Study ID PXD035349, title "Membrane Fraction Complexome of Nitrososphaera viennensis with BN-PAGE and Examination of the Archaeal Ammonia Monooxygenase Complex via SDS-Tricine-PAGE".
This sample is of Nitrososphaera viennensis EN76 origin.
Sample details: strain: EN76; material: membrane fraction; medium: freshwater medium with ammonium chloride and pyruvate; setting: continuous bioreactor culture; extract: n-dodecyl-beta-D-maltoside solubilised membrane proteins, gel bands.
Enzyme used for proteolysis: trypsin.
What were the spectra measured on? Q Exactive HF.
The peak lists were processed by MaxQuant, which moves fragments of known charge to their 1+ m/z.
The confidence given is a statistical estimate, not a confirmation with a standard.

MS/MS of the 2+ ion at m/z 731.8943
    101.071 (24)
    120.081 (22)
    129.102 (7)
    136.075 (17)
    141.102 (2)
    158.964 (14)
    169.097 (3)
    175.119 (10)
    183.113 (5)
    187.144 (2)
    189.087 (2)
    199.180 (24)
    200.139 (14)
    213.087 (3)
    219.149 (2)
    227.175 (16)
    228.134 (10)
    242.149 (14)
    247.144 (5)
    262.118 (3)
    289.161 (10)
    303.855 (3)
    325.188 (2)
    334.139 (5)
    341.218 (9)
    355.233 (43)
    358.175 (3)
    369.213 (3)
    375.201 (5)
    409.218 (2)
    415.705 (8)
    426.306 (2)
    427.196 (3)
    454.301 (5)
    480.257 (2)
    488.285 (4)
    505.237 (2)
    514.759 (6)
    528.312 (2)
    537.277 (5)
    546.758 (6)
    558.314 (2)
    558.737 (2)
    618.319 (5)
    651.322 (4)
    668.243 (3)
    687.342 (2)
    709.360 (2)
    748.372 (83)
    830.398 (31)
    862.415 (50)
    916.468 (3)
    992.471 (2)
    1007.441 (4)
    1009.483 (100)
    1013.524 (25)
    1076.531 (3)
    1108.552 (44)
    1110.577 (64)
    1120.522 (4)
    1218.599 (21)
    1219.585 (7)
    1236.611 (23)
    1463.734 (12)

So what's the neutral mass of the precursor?
The value is 1461.774 Da, the product of (m/z − 1.00728) and 2.

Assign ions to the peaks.
imm Q: 101.071
imm F: 120.081
imm Y: 136.075
y1: 175.119
a2: 199.180
QV-CO internal: 200.139
VF-CO internal: 219.149
b2: 227.175
QV internal: 228.134
LQ internal: 242.149
VF internal: 247.144
FN internal: 262.118
LQV internal: 341.218
b3: 355.233
QVF internal: 375.201
y3: 409.218
a4: 426.306
b4: 454.301
y4: 480.257
LQVF internal: 488.285
y5: 537.277
y6: 651.322
y7: 748.372
y8: 862.415
y9: 1009.483
y10: 1108.552
y11-NH3: 1219.585
y11: 1236.611

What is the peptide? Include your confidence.
ILQVFNPNGAAYR
Estimated confidence: 99%
Also possible: none

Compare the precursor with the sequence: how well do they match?
A theoretical m/z of 731.8937 puts the error at +0.8 ppm.

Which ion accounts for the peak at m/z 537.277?
It is y5 at m/z 537.277: the last 5 residues (GAAYR), charge 1+.